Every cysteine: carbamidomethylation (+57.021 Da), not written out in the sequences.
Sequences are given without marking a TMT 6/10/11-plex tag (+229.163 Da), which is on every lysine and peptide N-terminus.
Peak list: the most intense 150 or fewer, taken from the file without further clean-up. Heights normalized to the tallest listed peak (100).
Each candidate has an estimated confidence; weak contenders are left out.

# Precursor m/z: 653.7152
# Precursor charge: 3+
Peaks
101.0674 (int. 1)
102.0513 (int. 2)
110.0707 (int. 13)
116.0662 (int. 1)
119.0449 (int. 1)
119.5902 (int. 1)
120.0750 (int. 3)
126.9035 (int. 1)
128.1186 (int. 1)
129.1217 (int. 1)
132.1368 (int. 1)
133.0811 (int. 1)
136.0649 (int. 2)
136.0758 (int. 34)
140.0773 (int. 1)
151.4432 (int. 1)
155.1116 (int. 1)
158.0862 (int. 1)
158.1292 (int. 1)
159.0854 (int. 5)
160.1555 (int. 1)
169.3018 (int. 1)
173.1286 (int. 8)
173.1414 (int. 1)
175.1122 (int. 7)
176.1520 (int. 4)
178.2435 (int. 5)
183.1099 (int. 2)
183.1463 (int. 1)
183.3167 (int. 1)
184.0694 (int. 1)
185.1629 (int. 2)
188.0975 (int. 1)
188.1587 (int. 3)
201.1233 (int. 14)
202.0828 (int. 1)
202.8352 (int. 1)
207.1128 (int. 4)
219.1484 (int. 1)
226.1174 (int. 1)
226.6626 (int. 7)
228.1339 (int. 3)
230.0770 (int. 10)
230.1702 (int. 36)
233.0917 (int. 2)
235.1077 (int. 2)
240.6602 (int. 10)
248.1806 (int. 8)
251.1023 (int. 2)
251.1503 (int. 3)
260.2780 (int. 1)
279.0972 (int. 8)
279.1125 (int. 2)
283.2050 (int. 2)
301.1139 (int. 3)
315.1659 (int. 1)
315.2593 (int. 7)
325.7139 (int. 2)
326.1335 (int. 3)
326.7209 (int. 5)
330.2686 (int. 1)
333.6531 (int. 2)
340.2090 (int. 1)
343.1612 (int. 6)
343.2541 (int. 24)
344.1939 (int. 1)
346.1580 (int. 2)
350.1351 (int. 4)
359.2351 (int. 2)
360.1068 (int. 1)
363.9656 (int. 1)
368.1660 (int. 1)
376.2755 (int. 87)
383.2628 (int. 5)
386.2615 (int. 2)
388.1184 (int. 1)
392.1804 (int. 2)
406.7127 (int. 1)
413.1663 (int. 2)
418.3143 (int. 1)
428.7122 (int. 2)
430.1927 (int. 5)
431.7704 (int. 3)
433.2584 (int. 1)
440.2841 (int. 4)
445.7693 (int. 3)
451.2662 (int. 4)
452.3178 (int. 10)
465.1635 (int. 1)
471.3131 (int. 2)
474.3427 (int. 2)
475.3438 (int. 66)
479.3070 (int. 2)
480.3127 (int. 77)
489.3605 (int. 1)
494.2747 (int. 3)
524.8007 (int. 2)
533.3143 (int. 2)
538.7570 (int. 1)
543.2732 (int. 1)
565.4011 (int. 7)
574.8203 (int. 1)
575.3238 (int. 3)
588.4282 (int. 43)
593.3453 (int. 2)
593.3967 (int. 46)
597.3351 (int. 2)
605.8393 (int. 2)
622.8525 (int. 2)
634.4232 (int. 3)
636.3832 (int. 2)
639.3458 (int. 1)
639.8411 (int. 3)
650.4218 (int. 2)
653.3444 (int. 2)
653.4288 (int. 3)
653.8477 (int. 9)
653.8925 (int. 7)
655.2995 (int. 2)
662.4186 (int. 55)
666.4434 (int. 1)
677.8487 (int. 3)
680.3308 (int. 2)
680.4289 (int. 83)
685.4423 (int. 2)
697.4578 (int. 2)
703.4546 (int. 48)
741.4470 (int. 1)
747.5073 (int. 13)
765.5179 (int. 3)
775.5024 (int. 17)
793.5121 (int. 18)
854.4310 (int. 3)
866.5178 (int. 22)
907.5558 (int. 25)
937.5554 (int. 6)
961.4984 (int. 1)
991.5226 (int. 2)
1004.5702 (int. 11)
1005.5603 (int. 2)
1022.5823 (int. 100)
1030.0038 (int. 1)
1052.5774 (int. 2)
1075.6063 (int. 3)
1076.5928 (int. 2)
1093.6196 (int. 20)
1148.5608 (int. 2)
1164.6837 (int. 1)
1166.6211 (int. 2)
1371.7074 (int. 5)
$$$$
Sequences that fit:
  LHLSLNDAYDLVK: 0.99
Elemental formula: C84[13C]8H149N19[15N]2O25; Mass error: -0.2 ppm; Bonds covered: 12 of 12; Protein match: Dual specificity protein phosphatase 9 (DUSP9, Q99956); Protein positions: 309-321; Protein's organism: Homo sapiens; Observed mass: 1958.124 Da; Order taken from the database: none
Annotation: 376.2755 y1, 475.3438 y2, 588.4282 y3, 703.4546 y4, 866.5178 y5, 937.5554 y6, 1052.5774 y7, 1166.6211 y8, 343.2541 b1, 480.3127 b2, 240.6602 b2²⁺, 593.3967 b3, 680.4289 b4, 793.5121 b5, 907.5558 b6, 1022.5823 b7, 1093.6196 b8, 1371.7074 b10, 685.4423 y4-H2O, 662.4186 b4-H2O, 775.5024 b5-H2O, 445.7693 b6-NH3²⁺, 1004.5702 b7-H2O, 1005.5603 b7-NH3, 1075.6063 b8-H2O, 1076.5928 b8-NH3, 677.8487 b10-NH3²⁺, 315.2593 a1, 452.3178 a2, 565.4011 a3, 765.5179 a5, 173.1286 internal-LS-CO, 201.1233 internal-LS, 202.0828 internal-ND-CO, 207.1128 internal-AY-CO, 228.1339 internal-LN, 230.0770 internal-ND, 235.1077 internal-AY, 251.1023 internal-YD-CO, 251.1503 internal-HL, 279.0972 internal-YD, 301.1139 internal-NDA, 315.1659 internal-SLN, 343.1612 internal-LND, 350.1351 internal-DAY, 392.1804 internal-YDL, 430.1927 internal-SLND, 451.2662 internal-HLSL, 465.1635 internal-DAYD, 110.0707 Imm-H, 136.0758 Imm-Y, 230.1702 cleaved tag

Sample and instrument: Source organism: Homo sapiens. The study measures time-resolved protein secretion of the hepatocyte cell lines HepG2 and HepaRG after acute-phase stimulation with IL1b or IL6, using short serum-free collection windows over several days. It also tests ADAM and matrix metalloprotease inhibitors, such as TAPI-0, for their effect on cell surface shedding. Samples were multiplexed with TMT labels. The sample: material: secretome (cell culture supernatant). Protease used: trypsin. The instrument used was Q Exactive.